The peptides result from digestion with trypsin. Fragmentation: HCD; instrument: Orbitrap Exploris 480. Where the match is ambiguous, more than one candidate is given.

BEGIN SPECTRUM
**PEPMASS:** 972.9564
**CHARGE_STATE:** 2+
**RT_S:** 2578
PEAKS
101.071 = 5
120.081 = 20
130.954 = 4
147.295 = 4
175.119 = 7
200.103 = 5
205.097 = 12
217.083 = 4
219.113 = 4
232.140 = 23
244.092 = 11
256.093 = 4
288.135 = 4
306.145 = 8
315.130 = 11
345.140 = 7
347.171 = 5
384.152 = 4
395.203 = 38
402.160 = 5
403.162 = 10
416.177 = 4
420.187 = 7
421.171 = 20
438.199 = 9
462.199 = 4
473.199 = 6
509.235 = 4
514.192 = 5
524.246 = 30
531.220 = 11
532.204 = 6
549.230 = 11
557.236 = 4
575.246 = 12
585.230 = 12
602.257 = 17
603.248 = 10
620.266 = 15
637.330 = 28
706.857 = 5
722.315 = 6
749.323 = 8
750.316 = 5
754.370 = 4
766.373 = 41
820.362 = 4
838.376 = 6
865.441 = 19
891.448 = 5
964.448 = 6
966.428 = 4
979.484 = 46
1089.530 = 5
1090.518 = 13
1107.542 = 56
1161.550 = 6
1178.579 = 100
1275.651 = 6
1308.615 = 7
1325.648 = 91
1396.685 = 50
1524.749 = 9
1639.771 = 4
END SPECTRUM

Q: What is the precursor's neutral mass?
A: 1943.898 Da [(m/z − 1.00728) × 2].

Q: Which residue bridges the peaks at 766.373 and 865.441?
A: Observed 99.068, residue mass 99.068, matched to valine (V).

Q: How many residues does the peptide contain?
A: The peptide is 17 residues long.

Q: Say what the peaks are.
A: {"imm(Q)": 101.071, "imm(F)": 120.081, "y1": 175.119, "int QA": 200.103, "b2": 205.097, "int TD": 217.083, "int AF": 219.113, "y2": 232.140, "int DQ": 244.092, "b3-H2O": 288.135, "b3": 306.145, "int DQA": 315.130, "int TDQ": 345.140, "int QAF": 347.171, "y3": 395.203, "int GTDQ": 402.160, "b4-H2O": 403.162, "int TDQA": 416.177, "b4": 421.171, "int DQAF": 462.199, "y4": 524.246, "b5-H2O": 531.220, "b5-NH3": 532.204, "b5": 549.230, "b6-H2O": 602.257, "b6": 620.266, "y5": 637.330, "b7-H2O": 749.323, "b7-NH3": 750.316, "y6": 766.373, "b8-H2O": 820.362, "b8": 838.376, "y7": 865.441, "parent-NH3++": 964.448, "b9": 966.428, "y8": 979.484, "y9-H2O": 1089.530, "y9-NH3": 1090.518, "y9": 1107.542, "y10": 1178.579, "y11-NH3": 1308.615, "y11": 1325.648, "y12": 1396.685, "y13": 1524.749, "y14": 1639.771}

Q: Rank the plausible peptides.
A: FGTDQAFAQNVELEYGR - firm

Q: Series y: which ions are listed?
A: y1, y2, y3, y4, y5, y6, y7, y8, y9, y10, y11, y12, y13 and y14.

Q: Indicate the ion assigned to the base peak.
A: That peak, m/z 1178.579, is y10: the last 10 residues (AQNVELEYGR), charge 1+.

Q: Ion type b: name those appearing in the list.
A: b2, b3, b4, b5, b6, b8 and b9.